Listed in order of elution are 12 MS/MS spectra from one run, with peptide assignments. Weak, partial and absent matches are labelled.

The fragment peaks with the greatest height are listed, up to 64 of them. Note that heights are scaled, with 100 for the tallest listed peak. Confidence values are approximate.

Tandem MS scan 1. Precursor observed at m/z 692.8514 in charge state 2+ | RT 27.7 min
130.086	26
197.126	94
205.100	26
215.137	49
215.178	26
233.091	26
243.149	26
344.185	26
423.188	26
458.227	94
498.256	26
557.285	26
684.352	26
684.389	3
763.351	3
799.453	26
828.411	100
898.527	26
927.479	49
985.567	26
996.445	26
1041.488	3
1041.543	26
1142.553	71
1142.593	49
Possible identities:
- (ac)-TVTNVGSSVSTYK	fairly confident, 90%
Matched intensity: 57%; Residues whose order the peaks leave open: T1-V2, G6-S7, S8-V9, S10-K13
Fragment assignments:
ion	m/z
y4	498.256
y6	684.352
y8	828.411
y9	927.479
y10	1041.543
y11	1142.553
b3	344.185
b4	458.227
b5	557.285
y1-NH3	130.086
a2	215.137

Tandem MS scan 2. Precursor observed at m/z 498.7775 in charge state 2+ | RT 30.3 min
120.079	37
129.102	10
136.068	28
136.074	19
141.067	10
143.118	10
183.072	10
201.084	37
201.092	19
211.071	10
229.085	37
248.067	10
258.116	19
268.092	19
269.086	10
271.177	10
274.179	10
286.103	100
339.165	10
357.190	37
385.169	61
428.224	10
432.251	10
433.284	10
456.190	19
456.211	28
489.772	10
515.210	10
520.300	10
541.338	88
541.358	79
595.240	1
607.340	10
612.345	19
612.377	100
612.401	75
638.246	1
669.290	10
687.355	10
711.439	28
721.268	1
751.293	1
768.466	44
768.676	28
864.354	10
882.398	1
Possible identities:
- (+26)-DSGVAPGLVR	leaning, 80%
Fragment assignments:
ion	m/z
y2	274.179
y5	541.338
y5++	271.177
y6	612.377
y7	711.439
y8	768.466
b2	229.085
b3	286.103
b4	385.169
b5	456.211
b2-H2O	211.071
b3-H2O	268.092
a2	201.084
a3	258.116
p-H2O++	489.772

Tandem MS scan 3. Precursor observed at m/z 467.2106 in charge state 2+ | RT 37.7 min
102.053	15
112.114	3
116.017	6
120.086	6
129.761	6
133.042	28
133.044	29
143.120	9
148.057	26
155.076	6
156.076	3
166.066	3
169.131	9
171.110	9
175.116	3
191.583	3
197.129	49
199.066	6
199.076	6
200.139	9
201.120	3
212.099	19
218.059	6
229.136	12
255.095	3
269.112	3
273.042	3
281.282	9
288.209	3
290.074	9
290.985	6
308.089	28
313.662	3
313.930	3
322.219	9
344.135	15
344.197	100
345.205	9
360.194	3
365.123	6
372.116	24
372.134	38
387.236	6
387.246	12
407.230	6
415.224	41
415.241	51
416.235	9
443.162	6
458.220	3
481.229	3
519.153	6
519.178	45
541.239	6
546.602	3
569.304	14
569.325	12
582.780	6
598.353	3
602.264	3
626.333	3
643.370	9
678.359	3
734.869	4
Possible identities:
- (+26)-IGFAPGGC(cam)E	fairly confident, 90%
Matched intensity: 57%; Residues whose order the peaks leave open: I1-G2, P5-G6
Fragment assignments:
ion	m/z
y1	148.057
y2	308.089
y3	365.123
y5	519.178
b2	197.129
b3	344.197
b4	415.241
b6	569.304
b7	626.333
y2-H2O	290.074
a1	112.114
a2	169.131
a4	387.236
p-H2O++	458.220
int PGG	212.099
int GC(cam)	218.059
int PGGC(cam)	372.134
Imm-E	102.053
Imm-C(cam)	133.042
b3 isotope	345.205

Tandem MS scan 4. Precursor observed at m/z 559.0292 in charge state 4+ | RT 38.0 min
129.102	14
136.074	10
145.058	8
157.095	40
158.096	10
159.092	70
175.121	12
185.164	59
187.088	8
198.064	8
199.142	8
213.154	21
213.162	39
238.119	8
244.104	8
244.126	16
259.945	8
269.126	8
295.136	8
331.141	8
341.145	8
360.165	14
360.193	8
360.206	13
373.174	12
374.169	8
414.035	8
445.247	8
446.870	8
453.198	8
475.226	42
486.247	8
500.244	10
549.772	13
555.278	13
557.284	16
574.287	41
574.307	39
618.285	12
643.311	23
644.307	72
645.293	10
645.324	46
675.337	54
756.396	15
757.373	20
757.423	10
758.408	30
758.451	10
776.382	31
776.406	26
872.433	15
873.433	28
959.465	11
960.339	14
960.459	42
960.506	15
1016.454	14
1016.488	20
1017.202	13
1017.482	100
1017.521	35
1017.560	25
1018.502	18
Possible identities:
- IVVSESGWPSAGGTQTTVDNAR selected as M+1	fairly confident, 90%
Matched intensity: 32%; Residues whose order the peaks leave open: I1-V2, V3-Q15, N20-A21
Fragment assignments:
ion	m/z
y1	175.121
y3	360.193
y4	475.226
y4++	238.119
y5	574.287
y6	675.337
y7	776.382
b2	213.162
y1-NH3	158.096
y5-NH3	557.284
y7-H2O	758.408
a2	185.164
int SGW	331.141
Imm-W	159.092

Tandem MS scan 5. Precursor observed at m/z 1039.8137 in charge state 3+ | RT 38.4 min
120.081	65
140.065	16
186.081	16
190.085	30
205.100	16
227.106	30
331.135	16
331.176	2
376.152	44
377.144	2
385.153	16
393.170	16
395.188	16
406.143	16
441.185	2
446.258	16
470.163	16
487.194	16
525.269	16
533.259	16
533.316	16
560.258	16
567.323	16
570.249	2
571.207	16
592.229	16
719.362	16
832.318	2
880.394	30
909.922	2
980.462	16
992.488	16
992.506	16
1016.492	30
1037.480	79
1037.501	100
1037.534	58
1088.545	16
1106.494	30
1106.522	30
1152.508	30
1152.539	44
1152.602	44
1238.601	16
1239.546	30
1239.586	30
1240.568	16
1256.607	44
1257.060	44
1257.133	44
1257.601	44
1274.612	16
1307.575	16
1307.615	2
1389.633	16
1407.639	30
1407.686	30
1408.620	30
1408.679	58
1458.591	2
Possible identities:
- FGNGQTPEINLAGHC(cam)NPASN(deam)GC(cam)TSVSTGIR	fairly confident, 90%
Matched intensity: 35%; Residues whose order the peaks leave open: F1-G2, N3-G4, P7-G13, H14-N16, P17-A18, C22-V25, T27-R30
Fragment assignments:
ion	m/z
y4	446.258
y5	533.316
y9	980.462
y10	1037.501
y11	1152.539
y12	1239.546
y14	1407.639
y17++	909.922
y24++	1257.060
y25++	1307.615
b2	205.100
b4	376.152
y14-H2O	1389.633
b5-NH3	487.194
int GC(cam)TS	406.143
Imm-F	120.081
y12 isotope	1240.568
y14 isotope	1408.620

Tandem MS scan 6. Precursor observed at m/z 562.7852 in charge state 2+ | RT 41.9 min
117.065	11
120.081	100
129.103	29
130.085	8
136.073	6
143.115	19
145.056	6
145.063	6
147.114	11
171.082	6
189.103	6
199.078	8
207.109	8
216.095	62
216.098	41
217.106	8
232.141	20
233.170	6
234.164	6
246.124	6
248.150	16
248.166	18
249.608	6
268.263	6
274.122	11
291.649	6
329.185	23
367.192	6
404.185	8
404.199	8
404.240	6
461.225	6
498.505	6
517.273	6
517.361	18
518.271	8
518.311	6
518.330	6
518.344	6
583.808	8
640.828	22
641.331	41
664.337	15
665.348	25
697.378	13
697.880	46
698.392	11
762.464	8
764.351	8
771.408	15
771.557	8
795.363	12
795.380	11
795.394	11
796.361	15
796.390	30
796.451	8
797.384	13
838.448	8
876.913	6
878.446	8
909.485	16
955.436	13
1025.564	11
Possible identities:
- TNIMFLGDGR selected as M+1	confident, 99%
Matched intensity: 32%; Residues whose order the peaks leave open: T1-N2, G7-D8, G9-R10
Fragment assignments:
ion	m/z
y2	232.141
y4	404.185
y5	517.273
y6	664.337
y7	795.380
b2	216.098
b3	329.185
Imm-F	120.081
y5 isotope	518.271
y6 isotope	665.348
y7 isotope	796.390
y7 2nd isotope	797.384

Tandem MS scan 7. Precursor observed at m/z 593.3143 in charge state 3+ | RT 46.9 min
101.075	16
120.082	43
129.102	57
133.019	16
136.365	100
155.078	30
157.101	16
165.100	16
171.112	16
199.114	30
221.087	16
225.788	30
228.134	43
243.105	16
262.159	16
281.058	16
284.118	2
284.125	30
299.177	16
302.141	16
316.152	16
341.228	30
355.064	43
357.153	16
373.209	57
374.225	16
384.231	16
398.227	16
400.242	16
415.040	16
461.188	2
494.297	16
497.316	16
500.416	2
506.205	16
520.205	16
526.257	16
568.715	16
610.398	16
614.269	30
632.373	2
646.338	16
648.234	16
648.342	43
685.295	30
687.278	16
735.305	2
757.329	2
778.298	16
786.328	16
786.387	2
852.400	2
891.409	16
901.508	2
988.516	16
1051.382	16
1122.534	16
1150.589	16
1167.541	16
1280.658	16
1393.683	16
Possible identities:
- GVVQLIYNNQFQPEK selected as M+1	leaning, 75%
Fragment assignments:
ion	m/z
y3	373.209
y5	648.342
y9	1167.541
y10	1280.658
y11	1393.683
b2	157.101
b4	384.231
b5	497.316
b6	610.398
y5-NH3++	316.152
a2	129.102
int NNQ	357.153
Imm-F	120.082

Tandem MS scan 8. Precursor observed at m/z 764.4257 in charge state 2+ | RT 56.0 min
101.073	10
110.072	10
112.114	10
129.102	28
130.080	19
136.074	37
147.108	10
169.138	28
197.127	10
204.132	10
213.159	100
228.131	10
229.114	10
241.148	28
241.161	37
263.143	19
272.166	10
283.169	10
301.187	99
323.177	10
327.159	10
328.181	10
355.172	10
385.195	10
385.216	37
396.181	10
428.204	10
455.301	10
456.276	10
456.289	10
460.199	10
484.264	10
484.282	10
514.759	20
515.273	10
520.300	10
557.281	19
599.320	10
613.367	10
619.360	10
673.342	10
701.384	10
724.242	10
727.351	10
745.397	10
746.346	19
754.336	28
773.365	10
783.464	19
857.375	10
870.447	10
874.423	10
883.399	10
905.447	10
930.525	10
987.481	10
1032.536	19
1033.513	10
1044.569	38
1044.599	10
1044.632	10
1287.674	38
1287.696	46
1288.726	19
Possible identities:
- (+26)-TISGVNFGLAAGLPGK	leaning, 75%
Fragment assignments:
ion	m/z
y1	147.108
y2	204.132
y3	301.187
y7	613.367
y9	783.464
y10	930.525
y11	1044.569
y14	1287.696
b2	241.148
b3	328.181
b4	385.216
b5	484.282
b7	745.397
y1-H2O	129.102
y3-H2O	283.169
b7-H2O	727.351
a2	213.159
a5	456.276

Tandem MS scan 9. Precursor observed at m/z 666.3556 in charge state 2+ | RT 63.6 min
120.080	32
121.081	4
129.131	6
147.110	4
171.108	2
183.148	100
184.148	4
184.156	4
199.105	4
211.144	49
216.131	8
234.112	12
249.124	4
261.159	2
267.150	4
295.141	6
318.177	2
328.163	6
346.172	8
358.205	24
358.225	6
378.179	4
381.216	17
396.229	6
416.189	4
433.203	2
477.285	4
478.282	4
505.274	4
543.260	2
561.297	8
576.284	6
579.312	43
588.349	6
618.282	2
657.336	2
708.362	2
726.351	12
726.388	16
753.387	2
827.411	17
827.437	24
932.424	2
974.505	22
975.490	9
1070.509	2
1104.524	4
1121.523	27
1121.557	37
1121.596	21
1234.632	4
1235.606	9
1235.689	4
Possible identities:
- PLFFTFPTFSK	confident, 99%
Matched intensity: 73%; Residues whose order the peaks leave open: P7-T8, F9-S10
Fragment assignments:
ion	m/z
y1	147.110
y3	381.216
y5	579.312
y6	726.388
y7	827.437
y8	974.505
y9	1121.557
y9++	561.297
y10	1234.632
b2	211.144
b3	358.205
b4	505.274
b6	753.387
y2-H2O	216.131
y6-H2O	708.362
y9-NH3	1104.524
a2	183.148
a4	477.285
p-H2O++	657.336
int PT-CO	171.108
int PT	199.105
int FT	249.124
int LF	261.159
int FF-CO	267.150
int FF	295.141
int TFP-H2O	328.163
int TFP	346.172
int PTFS	433.203
int FFTF	543.260
Imm-F	120.080
Imm-F isotope	121.081
a2 isotope	184.148

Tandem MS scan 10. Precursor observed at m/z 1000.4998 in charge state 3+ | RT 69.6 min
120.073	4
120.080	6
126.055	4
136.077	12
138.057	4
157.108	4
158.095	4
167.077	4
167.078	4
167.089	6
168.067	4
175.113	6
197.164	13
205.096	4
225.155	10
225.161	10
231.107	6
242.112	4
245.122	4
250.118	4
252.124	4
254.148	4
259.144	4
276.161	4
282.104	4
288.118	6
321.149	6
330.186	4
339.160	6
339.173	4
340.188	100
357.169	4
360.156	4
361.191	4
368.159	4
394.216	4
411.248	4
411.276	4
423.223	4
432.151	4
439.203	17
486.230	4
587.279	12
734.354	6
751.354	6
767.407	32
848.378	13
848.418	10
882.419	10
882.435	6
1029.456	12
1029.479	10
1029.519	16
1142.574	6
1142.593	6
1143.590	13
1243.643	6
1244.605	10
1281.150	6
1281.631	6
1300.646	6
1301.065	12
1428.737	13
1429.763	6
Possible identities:
- (+26)-VVDVPPGSFTFNPSTGAGTIFDSGTVFTR	tentative, 40%
Fragment assignments:
ion	m/z
y1	175.113
y2	276.161
y3	423.223
y7	767.407
y8	882.435
y9	1029.519
y10	1142.593
y11	1243.643
y12	1300.646
y14	1428.737
y25++	1281.150
b2	225.161
b3	340.188
y1-H2O	157.108
y1-NH3	158.095
y2-NH3	259.144
y17-H2O++	848.418
a2	197.164
int PGS	242.112
int PPGS	339.173
int PPGSF	486.230
int PPGSFT	587.279
Imm-F	120.080
y25++ isotope	1281.631
y14 isotope	1429.763

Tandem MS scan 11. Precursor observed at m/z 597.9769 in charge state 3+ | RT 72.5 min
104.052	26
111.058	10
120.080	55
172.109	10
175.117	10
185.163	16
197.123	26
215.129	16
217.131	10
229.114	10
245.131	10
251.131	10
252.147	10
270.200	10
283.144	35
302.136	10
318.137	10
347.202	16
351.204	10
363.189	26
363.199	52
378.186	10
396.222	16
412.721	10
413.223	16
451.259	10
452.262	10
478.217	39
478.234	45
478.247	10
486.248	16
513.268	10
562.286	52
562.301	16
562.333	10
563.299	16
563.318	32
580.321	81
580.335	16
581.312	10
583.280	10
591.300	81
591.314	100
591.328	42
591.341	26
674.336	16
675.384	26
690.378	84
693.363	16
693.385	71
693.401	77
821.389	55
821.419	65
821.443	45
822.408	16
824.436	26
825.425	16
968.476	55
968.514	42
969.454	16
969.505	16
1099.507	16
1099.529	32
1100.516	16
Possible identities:
- (+26)-LGTPGQLMFMVLDTSR	tentative, 60%
Fragment assignments:
ion	m/z
y1	175.117
y3	363.199
y4	478.217
y5	591.314
y6	690.378
y7	821.419
y8	968.476
y9	1099.529
b2	197.123
b5	452.262
b6	580.321
b7	693.401
b8	824.436
y2-NH3	245.131
b6-H2O	562.301
b6-NH3	563.299
b7-H2O	675.384
int PGQ	283.144
int FMV	378.186
int PGQL	396.222
int PGQLMF	674.336
Imm-M	104.052
Imm-F	120.080
b8 isotope	825.425
y9 isotope	1100.516

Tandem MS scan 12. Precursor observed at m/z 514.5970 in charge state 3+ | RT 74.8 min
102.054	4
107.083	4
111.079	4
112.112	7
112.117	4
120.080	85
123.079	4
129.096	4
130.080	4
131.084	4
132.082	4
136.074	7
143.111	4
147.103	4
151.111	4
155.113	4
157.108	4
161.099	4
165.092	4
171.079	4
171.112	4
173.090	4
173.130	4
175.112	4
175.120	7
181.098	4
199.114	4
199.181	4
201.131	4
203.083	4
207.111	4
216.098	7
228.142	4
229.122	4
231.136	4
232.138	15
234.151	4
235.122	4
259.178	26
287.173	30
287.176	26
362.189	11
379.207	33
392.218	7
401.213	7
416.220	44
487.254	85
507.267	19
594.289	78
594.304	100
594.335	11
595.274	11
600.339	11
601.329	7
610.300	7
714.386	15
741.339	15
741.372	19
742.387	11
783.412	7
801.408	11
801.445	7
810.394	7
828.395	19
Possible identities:
- (+26)-FLEALNSFSQFGR	fairly confident, 90%
Matched intensity: 65%; Residues whose order the peaks leave open: F1-L2
Fragment assignments:
ion	m/z
y1	175.120
y2	232.138
y3	379.207
y4	507.267
y5	594.304
y6	741.372
y7	828.395
b2	287.176
b3	416.220
b4	487.254
b5	600.339
b6	714.386
b7	801.408
y1-H2O	157.108
y3-NH3	362.189
y7-H2O	810.394
b7-H2O	783.412
a2	259.178
int SQ	216.098
Imm-E	102.054
Imm-F	120.080
y6 isotope	742.387

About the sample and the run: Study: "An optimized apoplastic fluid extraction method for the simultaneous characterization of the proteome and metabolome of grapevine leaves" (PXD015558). Sample from Vitis vinifera. Experimental condition: material: leaf apoplastic fluid; extract: apoplastic proteins, methanol/ammonium acetate precipitated, in-gel trypsin digest. Digestion enzyme: trypsin. The mass spectrometer used for acquisition was TripleTOF 6600.